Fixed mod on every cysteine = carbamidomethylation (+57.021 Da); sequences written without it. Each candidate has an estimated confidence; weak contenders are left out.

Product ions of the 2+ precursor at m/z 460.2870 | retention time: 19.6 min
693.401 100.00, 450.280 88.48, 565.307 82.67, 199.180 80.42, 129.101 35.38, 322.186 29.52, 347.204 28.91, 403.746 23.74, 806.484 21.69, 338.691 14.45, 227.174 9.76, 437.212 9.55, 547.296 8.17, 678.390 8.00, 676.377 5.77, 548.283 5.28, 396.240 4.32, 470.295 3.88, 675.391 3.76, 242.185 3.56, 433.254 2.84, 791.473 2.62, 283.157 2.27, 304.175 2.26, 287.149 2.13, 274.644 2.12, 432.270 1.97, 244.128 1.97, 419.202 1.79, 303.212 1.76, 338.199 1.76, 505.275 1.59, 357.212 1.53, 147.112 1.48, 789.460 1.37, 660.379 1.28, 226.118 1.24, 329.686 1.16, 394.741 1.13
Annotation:
129.101 → y1-H2O
147.112 → y1
199.180 → a2
227.174 → b2
242.185 → int IK
244.128 → int KD
274.644 → y4-NH3^2
283.157 → y4^2
303.212 → y2
304.175 → int FR
338.199 → y5-H2O^2
338.691 → y5-NH3^2
347.204 → y5^2
357.212 → int IKD
394.741 → y6-H2O^2
403.746 → y6^2
419.202 → int DFR
432.270 → y3-H2O
433.254 → y3-NH3
450.280 → y3
470.295 → b4
547.296 → y4-H2O
548.283 → y4-NH3
565.307 → y4
675.391 → y5-H2O
676.377 → y5-NH3
693.401 → y5
789.460 → y6-NH3
806.484 → y6
Sequences that fit:
  IIKDFRK: very high, 99%
Formula: C43H74N12O10; Theoretical neutral mass: 918.5651 Da; Precursor mass error: -6.1 ppm; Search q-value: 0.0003; Organism: Flavobacterium johnsoniae; Neutral mass: 918.559 Da; Stretches of unproven order: none

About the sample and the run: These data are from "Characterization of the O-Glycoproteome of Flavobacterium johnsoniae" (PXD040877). The sample is from Flavobacterium johnsoniae UW101. Sample conditions: strain: UW101; material: soluble fraction; extract: SDS-PAGE gel bands, trypsin digest. Enzymatic digestion was performed using trypsin. Acquisition instrument: Orbitrap Fusion Lumos.